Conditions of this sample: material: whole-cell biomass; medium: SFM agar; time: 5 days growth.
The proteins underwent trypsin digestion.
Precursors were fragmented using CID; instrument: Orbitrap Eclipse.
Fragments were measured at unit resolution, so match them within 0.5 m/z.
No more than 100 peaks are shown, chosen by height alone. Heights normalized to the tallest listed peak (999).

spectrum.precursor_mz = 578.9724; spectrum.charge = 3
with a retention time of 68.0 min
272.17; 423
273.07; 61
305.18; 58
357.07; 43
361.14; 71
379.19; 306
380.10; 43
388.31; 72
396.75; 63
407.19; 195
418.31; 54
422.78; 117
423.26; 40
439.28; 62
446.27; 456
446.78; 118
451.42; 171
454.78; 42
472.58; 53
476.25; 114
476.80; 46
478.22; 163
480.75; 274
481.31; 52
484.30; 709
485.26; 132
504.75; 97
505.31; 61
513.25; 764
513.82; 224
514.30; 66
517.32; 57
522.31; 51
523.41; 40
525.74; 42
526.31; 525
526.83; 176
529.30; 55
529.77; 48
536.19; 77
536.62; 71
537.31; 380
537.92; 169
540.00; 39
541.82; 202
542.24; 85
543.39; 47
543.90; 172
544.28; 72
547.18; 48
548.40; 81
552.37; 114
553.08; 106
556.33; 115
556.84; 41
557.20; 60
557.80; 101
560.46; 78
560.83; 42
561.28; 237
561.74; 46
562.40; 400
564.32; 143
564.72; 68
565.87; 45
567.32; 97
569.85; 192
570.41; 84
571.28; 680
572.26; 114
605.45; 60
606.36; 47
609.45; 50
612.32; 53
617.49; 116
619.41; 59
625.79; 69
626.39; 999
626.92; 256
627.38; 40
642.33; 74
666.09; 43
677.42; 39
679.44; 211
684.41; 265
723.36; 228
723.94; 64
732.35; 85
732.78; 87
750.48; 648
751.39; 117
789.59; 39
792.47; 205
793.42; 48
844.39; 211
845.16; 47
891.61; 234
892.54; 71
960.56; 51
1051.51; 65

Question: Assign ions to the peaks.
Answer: 272.17 -> y2 | 418.31 -> b1 | 422.78 -> y7^2 | 446.27 -> b6^2 | 484.30 -> y4 | 485.26 -> y4 M+1 | 505.31 -> b2 | 526.31 -> b7^2 | 529.77 -> y9^2 | 556.33 -> y10-H2O^2 | 571.28 -> y5 | 572.26 -> y5 M+1 | 617.49 -> b9-H2O^2 | 626.39 -> b9^2 | 677.42 -> b4 | 684.41 -> y6 | 723.36 -> b11-H2O^2 | 732.35 -> b11^2 | 792.47 -> b5 | 793.42 -> b5 M+1 | 844.39 -> y7 | 891.61 -> b6 | 892.54 -> b6 M+1 | 1051.51 -> b7

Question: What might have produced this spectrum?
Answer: (tmtpro)-LSTADVC(cam)LSPDPR [99%]

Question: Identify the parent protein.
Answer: D-inositol 3-phosphate glycosyltransferase (KY5_0165c, A0A291Q0Y9), residues 294 to 306.